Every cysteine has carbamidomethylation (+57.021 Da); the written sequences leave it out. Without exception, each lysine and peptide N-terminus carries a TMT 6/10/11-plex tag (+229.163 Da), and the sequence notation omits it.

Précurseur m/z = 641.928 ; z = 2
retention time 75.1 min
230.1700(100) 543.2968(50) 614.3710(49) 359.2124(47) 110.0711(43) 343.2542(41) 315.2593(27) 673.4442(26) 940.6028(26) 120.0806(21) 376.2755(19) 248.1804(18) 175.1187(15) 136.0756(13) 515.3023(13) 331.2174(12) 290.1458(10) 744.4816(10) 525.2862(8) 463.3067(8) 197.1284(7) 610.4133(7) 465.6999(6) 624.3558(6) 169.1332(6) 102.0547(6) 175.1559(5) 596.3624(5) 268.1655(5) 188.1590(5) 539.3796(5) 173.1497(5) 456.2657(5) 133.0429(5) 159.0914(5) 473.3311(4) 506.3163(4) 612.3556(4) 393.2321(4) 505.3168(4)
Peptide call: LPVAPLSK
Estimated confidence: 0.98
Next best: none
Mods: only the fixed ones | Chemical formula: C55[13C]8H109N11[15N]2O14 | Explained intensity: 42% | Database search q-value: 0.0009 | Source protein: Complement C1s subcomponent (C1S, Q0VCX1) | Protein's organism: Bos taurus | Observed mass: 1281.841 Da
Matched peaks: y1 = 376.2755, y2 = 463.3067, y4 = 673.4442, y5 = 744.4816, y7 = 940.6028, b1 = 343.2542, b3 = 539.3796, b4 = 610.4133, a1 = 315.2593, int PVA = 268.1655, intact tag = 230.1700

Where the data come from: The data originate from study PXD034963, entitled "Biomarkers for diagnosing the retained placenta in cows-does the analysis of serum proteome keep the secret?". Sampled organism(s): Bos taurus. Experimental condition: material: serum; time: 12-24 h after calving; mixed groups: retained placenta and physiologic puerperium samples plus pooled internal standard. Digestion enzyme: trypsin. Tandem mass spectra were obtained on Q Exactive.